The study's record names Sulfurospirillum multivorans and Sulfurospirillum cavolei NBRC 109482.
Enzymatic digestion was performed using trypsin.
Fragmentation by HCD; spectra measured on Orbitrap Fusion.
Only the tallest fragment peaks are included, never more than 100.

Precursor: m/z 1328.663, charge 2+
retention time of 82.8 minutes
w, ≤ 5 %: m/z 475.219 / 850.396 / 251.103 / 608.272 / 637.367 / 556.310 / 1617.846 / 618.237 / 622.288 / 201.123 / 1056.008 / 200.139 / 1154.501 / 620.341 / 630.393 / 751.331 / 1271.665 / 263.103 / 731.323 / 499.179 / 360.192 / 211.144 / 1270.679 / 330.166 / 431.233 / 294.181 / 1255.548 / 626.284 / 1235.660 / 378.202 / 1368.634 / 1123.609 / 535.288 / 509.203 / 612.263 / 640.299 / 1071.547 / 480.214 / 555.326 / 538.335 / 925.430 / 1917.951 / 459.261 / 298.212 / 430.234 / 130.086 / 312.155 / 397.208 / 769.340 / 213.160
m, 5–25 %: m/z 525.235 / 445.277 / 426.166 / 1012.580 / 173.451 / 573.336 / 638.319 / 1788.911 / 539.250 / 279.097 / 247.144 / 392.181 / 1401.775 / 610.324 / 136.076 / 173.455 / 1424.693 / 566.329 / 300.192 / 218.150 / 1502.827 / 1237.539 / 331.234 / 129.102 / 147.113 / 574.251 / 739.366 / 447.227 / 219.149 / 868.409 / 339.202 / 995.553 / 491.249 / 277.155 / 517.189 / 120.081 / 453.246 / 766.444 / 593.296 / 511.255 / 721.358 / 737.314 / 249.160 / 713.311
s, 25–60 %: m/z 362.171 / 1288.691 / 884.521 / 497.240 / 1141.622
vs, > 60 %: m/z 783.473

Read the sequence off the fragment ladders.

Since the precursor at m/z 1328.663 has charge 2+, its neutral mass is 2655.311 Da.

The y ions, taken from the C-terminus, build up from water plus a proton (19.018):
y1 147.113: +128.095 = K
y2 218.150: +71.037 = A
y3 331.234: +113.084 = L/I
y4 445.277: +114.043 = N
y5 573.336: +128.059 = Q
y7 783.473: +210.137 = maybe L/I + P; order not shown
y8 884.521: +101.048 = T
y9 1012.580: +128.059 = Q
y10 1141.622: +129.042 = E
y11 1288.691: +147.069 = F
y12 1401.775: +113.084 = L/I
y13 1502.827: +101.052 = T
y14 1617.846: +115.019 = D
y16 1788.911: +171.065 = maybe G + N; order not shown
y17 1917.951: +129.040 = E
How far from the last y ion to MH+? 738.37 = residues not identified by this step

b ions, from the N-terminus, starting at a proton (1.007):
b2 247.144: +246.137 = maybe F + V; order not shown
b3 362.171: +115.027 = D
b4 525.235: +163.064 = Y
b5 638.319: +113.084 = L/I
b6 739.366: +101.047 = T
b7 868.409: +129.043 = E
b8 925.430: +57.021 = G
b10 1154.501: +229.071 = maybe D + N; order not shown
b11 1255.548: +101.047 = T
b12 1368.634: +113.086 = L/I

b 925.430 plus y 1617.846 differs from the neutral mass plus two protons by 114.05 = N

So far the sequence reads [246.137]DYLTEGNDTLFEQT[210.137]QNLAK, with masses in place of the unread parts. Leu and Ile weigh the same, so both are written L.

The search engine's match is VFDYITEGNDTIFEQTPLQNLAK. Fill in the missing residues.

VF weighs 246.137, for the gap of 246.137.
PL weighs 210.137, for the gap of 210.137.
Total: 2655.307 Da calculated, 2655.311 Da from the precursor.

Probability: 0.99
Marked peaks: Imm-F (120.081), y1-H2O (129.102), y1-NH3 (130.086), Imm-Y (136.076), y1 (147.113), y2-H2O (200.139), y2-NH3 (201.123), internal-PL (211.144), y2 (218.150), a2 (219.149), b2 (247.144), internal-YI-CO (249.160), internal-DY-CO (251.103), internal-FD (263.103), internal-YI (277.155), internal-DY (279.097), internal-DTI-H2O (312.155), internal-DTI (330.166), y3 (331.234), internal-PLQ (339.202), internal-YIT-H2O (360.192), b3 (362.171), internal-YIT (378.202), internal-DYI (392.181), internal-FDY (426.166), y4 (445.277), internal-PLQN (453.246), internal-TIFE (491.249), a4 (497.240), b4 (525.235), internal-FDYI (539.250), y5-NH3 (556.310), internal-PLQNL (566.329), y5 (573.336), a5 (610.324), internal-PLQNLA (637.367), b5 (638.319), b6-H2O (721.358), b6 (739.366), y7-NH3 (766.444), y7 (783.473), b7-H2O (850.396), b7 (868.409), y8 (884.521), b8 (925.430), y9-NH3 (995.553), y9 (1012.580), y10-H2O (1123.609), y10 (1141.622), b10 (1154.501), b11-H2O (1237.539), b11 (1255.548), y11-H2O (1270.679), y11-NH3 (1271.665), y11 (1288.691), b12 (1368.634), y12 (1401.775), y13 (1502.827), y14 (1617.846), y16 (1788.911), y17 (1917.951)